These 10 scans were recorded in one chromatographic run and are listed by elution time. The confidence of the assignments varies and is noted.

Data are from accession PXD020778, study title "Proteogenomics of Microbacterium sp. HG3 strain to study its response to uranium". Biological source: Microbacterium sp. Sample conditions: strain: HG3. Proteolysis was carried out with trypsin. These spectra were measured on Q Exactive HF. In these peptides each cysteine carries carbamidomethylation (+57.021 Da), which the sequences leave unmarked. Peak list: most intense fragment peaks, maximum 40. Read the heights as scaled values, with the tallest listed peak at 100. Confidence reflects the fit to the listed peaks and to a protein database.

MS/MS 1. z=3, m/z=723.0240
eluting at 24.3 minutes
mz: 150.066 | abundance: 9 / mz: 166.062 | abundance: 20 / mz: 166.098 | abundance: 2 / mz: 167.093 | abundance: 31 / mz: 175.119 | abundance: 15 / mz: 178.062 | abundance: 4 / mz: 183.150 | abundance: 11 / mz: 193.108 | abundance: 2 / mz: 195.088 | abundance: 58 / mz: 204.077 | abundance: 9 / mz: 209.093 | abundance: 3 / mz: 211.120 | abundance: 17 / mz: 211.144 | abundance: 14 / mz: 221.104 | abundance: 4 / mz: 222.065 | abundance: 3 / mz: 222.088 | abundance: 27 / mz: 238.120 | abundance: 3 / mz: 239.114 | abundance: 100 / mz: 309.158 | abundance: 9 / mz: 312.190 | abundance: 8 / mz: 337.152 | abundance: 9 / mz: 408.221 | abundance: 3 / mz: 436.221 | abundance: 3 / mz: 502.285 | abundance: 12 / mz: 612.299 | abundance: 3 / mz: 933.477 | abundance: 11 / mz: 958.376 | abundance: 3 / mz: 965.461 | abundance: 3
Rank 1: THPLTPAAAWTQM[Oxidation]QDGNRR (confidence 0.60); alternatively none of these (confidence 0.40)
Peak labels: y1 (175.119), a2 (211.120), b2-H2O (221.104), b2 (239.114), y5(2+) (309.158), internal-PLT (312.190), y4 (502.285)

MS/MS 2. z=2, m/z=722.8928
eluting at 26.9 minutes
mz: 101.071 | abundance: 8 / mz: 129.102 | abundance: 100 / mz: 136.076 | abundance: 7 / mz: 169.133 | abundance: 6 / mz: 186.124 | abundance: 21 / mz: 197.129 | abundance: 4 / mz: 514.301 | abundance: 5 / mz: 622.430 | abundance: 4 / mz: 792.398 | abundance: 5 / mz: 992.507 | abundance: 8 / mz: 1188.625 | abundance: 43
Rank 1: AGKPVTVYDEPLR (confidence 0.90)
Peak labels: a2 (101.071), immonium Y (136.076), y4 (514.301), y6 (792.398), y8 (992.507), y10 (1188.625)

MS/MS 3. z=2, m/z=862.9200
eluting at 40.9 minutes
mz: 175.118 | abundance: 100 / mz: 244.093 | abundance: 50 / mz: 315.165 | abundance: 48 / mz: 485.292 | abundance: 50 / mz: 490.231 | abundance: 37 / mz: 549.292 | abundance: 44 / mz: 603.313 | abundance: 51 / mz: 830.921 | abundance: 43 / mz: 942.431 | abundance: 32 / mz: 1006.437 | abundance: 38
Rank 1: AGDVFIVTEEDRM[Oxidation]AR (confidence 0.90)
Peak labels: y1 (175.118), b3 (244.093), y4-CH4SO (485.292), b5 (490.231), y4 (549.292), b6 (603.313), precursor-CH4SO(2+) (830.921), y8-NH3 (1006.437)

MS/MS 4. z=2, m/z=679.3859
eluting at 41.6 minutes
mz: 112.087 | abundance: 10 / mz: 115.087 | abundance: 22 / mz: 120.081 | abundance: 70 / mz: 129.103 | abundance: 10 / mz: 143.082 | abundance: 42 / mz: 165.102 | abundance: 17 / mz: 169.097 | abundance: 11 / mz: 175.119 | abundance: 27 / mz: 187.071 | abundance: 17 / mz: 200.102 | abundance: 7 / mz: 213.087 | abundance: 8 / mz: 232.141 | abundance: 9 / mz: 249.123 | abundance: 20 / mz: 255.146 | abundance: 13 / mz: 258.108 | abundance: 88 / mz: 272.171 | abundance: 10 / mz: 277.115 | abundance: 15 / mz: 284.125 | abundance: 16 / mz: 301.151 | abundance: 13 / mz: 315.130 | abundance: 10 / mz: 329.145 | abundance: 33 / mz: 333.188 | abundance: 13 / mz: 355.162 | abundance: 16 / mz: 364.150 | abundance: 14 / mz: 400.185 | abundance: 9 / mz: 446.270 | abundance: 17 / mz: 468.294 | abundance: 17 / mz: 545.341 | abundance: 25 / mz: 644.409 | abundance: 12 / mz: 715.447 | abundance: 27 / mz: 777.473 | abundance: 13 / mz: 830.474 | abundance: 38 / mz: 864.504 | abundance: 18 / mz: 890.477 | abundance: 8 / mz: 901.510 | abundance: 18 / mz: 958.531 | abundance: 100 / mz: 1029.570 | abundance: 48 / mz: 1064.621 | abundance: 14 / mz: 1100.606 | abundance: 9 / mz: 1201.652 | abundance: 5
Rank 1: FESLSGLRPVPR (confidence 0.90)
Peak labels: immonium R-NH3 (112.087), immonium F (120.081), y1 (175.119), a2 (249.123), y2-NH3 (255.146), y2 (272.171), b2 (277.115), b3 (364.150), y4 (468.294), y7-NH3 (777.473), y8-NH3 (864.504), b8 (890.477), y10-NH3 (1064.621)
Further peaks fit a co-eluting peptide: AADAAGADAVVLTGR/2 at m/z 679.36, with b2 (143.082), y2 (232.141), b3 (258.108), b4 (329.145), y3 (333.188), b5 (400.185), y4 (446.270), y5 (545.341), y6 (644.409), y7 (715.447), y8 (830.474), y9 (901.510), y10 (958.531), y11 (1029.570), y12 (1100.606)

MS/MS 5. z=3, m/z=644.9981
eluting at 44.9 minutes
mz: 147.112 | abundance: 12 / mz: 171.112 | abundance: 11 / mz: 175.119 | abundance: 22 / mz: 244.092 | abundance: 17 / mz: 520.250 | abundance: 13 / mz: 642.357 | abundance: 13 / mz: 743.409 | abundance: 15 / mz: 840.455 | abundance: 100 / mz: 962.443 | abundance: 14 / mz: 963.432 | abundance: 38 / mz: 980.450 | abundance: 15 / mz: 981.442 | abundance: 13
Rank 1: ENIDAAHTGAIPTLRPQE (confidence 0.90)
Peak labels: b2 (244.092), y5 (642.357), y6 (743.409), y7 (840.455), b10-H2O (962.443), b10 (980.450)

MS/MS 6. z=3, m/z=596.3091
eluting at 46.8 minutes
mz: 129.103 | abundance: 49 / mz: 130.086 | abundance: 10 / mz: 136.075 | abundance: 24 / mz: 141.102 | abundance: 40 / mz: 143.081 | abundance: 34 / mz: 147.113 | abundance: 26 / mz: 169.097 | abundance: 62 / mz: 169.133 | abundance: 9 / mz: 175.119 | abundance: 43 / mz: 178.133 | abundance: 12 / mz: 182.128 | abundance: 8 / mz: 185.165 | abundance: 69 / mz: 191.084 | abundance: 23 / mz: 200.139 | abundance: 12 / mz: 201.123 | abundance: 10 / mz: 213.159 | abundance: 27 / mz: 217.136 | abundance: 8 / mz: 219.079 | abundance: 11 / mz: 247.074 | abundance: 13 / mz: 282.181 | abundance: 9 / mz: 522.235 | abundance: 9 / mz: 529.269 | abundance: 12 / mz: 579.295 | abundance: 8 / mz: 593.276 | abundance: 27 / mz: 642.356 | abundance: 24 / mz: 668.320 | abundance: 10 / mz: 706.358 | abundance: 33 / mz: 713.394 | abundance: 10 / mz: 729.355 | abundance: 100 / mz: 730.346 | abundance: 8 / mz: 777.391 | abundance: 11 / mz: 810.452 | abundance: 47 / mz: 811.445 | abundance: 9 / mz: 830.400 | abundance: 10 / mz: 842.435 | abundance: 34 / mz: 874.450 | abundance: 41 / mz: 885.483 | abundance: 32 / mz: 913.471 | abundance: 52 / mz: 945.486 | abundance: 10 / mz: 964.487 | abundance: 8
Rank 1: RVETAGDLAPALAEAM[Oxidation]R (confidence 0.99)
Peak labels: y1 (175.119), internal-LAP (282.181), y4 (522.235), y5 (593.276), y6-CH4SO (642.356), y6 (706.358), y7-CH4SO (713.394), b7 (729.355), y7 (777.391), y8-CH4SO (810.452), b8 (842.435), y8 (874.450), a9 (885.483), b9 (913.471), y9 (945.486)

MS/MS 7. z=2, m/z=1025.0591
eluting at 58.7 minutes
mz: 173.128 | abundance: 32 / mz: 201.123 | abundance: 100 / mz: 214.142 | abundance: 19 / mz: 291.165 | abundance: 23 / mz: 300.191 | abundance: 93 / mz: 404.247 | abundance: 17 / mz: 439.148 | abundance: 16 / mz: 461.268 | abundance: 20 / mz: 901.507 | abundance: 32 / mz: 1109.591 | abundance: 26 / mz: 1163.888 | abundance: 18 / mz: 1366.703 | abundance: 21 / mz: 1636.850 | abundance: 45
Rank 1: TVVIGGGVAGEHAAANALGLGSK (confidence 0.90)
Peak labels: a2 (173.128), b2 (201.123), y3 (291.165), b3 (300.191), y4 (404.247), y5 (461.268), y10 (901.507), y12 (1109.591), y15 (1366.703), y19 (1636.850)

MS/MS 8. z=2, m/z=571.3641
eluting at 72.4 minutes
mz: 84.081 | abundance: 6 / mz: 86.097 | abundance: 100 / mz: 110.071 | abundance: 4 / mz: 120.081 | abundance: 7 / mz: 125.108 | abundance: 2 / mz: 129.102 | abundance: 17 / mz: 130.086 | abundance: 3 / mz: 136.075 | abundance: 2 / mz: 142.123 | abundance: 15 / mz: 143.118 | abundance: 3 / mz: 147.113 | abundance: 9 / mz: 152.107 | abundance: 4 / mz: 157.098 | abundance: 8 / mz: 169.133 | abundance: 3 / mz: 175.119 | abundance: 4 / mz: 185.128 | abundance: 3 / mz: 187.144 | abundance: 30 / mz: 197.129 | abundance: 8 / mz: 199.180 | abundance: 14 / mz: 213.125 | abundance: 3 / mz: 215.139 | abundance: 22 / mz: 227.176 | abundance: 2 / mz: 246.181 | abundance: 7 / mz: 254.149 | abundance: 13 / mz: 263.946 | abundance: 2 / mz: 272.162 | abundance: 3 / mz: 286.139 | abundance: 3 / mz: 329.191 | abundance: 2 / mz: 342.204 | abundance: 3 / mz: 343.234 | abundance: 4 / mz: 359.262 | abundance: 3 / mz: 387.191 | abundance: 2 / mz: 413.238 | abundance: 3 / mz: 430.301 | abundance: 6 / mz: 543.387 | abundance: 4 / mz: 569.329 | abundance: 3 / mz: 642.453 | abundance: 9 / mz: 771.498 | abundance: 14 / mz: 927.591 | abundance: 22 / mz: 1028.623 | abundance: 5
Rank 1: LTGVEVIAIVK (confidence 0.99)
Peak labels: immonium K-NH3 (84.081), immonium L/I (86.097), y1-H2O (129.102), y1-NH3 (130.086), y1 (147.113), internal-GV (157.098), internal-IA (185.128), a2 (187.144), b2-H2O (197.129), b2 (215.139), y2 (246.181), b3-H2O (254.149), b3 (272.162), internal-GVE (286.139), internal-EVI (342.204), y3 (359.262), internal-EVIA (413.238), y4 (430.301), y5 (543.387), y6 (642.453), y7 (771.498), y9 (927.591), y10 (1028.623)

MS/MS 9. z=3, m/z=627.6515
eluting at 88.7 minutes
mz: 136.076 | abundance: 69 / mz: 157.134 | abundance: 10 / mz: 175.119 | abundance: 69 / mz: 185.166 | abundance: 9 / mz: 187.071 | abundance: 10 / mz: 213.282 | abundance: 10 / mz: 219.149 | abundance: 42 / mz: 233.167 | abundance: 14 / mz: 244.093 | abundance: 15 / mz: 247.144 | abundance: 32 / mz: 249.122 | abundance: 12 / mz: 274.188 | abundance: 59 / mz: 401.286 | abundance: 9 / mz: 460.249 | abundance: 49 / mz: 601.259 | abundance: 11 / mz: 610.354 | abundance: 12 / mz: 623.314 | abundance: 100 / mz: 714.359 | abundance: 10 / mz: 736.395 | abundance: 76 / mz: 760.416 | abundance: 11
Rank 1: EFVQDLAADGVIYGEVR (confidence 0.90)
Peak labels: immonium Y (136.076), y1 (175.119), internal-AD (187.071), internal-FV-CO (219.149), internal-QD (244.093), internal-FV (247.144), a2 (249.122), y2 (274.188), y4 (460.249), b5-H2O (601.259), y5 (623.314), b6-H2O (714.359), y6 (736.395)

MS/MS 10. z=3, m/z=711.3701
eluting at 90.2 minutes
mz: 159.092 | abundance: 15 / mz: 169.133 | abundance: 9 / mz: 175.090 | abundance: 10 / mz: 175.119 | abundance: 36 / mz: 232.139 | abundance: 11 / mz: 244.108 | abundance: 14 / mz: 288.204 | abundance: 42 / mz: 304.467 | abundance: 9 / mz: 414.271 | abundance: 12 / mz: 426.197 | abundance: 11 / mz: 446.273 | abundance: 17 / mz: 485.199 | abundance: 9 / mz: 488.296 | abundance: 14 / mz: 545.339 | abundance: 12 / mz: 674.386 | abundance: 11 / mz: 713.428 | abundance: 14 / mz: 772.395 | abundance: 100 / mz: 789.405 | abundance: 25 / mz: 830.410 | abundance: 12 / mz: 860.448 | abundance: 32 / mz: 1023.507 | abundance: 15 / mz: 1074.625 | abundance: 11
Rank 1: LASGLPVGGDLEYADEVTLGR (confidence 0.90)
Peak labels: y1 (175.119), y2 (232.139), internal-PVGGD (426.197), y4 (446.273), y5 (545.339), y6 (674.386), y7-NH3 (772.395), y7 (789.405), y8 (860.448), y9 (1023.507)